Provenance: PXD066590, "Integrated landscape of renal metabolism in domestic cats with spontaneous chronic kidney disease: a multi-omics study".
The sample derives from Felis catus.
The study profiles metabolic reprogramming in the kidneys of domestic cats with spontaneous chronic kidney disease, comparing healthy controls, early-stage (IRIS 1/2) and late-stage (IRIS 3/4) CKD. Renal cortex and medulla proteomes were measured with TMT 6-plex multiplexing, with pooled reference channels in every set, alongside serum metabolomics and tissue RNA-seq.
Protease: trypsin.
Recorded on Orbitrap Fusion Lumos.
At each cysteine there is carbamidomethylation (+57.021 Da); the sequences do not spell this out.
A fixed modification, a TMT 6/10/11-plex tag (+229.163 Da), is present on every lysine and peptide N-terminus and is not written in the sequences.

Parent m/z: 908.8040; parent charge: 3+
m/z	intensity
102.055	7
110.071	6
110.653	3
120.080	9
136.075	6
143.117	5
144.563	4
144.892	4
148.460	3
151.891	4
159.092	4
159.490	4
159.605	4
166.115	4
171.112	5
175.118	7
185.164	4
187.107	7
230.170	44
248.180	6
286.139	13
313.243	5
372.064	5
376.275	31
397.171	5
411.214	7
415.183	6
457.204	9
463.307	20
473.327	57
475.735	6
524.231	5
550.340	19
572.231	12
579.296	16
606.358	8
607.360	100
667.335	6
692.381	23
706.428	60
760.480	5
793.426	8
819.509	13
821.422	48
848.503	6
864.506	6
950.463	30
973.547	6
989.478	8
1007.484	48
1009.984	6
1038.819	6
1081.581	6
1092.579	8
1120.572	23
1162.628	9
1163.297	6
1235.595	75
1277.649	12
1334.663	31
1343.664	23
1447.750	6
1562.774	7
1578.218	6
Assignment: YGELEEGIDVLDGDGNLVGSSK (0.99)
Modified residues: only the fixed ones
Molecular formula: C112[13C]8H192N26[15N]2O43
Precursor mass error: -0.2 ppm
Bond coverage: 16 of 21
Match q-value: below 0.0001
Protein match: Sidoreflexin (SFXN5, A0ABI7XKP7)
Residues: 221-242
Taxon: Felis catus
Measured neutral mass: 2723.390 Da
Peak identities: y4 = 607.36, b9 = 1235.60, y5 = 706.43, b5 = 821.42, b7 = 1007.48, cleaved tag = 230.17, y1 = 376.28, b10 = 1334.66, b6 = 950.46, b4 = 692.38, b8 = 1120.57, y2 = 463.31, y3 = 550.34, b3 = 579.30, y6 = 819.51, internal GID = 286.14, y11 = 1277.65, y10 = 1162.63, a5 = 793.43, b7-H2O = 989.48, a8 = 1092.58, b12 = 1562.77, Imm-E = 102.06, b11 = 1447.75, y8-NH3 = 973.55, internal EGID = 415.18, Imm-Y = 136.08, internal GI = 171.11, internal GI-CO = 143.12